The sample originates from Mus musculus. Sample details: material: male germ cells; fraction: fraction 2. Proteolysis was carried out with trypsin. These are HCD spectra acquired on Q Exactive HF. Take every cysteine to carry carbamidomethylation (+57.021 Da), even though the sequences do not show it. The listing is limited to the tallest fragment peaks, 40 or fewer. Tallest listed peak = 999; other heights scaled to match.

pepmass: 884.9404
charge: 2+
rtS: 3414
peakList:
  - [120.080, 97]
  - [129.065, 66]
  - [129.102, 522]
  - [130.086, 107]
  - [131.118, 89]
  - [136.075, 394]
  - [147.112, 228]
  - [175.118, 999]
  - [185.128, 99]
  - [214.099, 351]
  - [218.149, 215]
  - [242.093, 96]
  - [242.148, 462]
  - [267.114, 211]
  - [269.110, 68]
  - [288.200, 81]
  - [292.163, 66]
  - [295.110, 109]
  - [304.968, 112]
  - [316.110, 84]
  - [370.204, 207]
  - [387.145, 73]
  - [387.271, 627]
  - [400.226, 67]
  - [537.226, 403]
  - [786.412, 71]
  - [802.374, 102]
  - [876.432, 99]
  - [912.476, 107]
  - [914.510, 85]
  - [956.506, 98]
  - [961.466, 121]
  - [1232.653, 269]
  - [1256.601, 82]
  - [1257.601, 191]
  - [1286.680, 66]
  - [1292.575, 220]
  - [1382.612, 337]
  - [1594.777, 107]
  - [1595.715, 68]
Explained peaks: immonium Y = 136.075 | y1+ = 175.118 | b2+ = 185.128 | y2+ = 288.200 | y3+ = 387.271 | b4+ = 400.226 | b5+ = 537.226 | parent-NH3++ = 876.432 | y8+ = 956.506 | y10+ = 1232.653 | b12+ = 1382.612 | b14+ = 1594.777
Candidate: IAQSDYIPTQQDVLR with a sodium ion in place of a proton (+21.982 Da); the site is not settled
Est. probability: 0.90
Organism: Mus musculus
Neutral mass: 1767.866 Da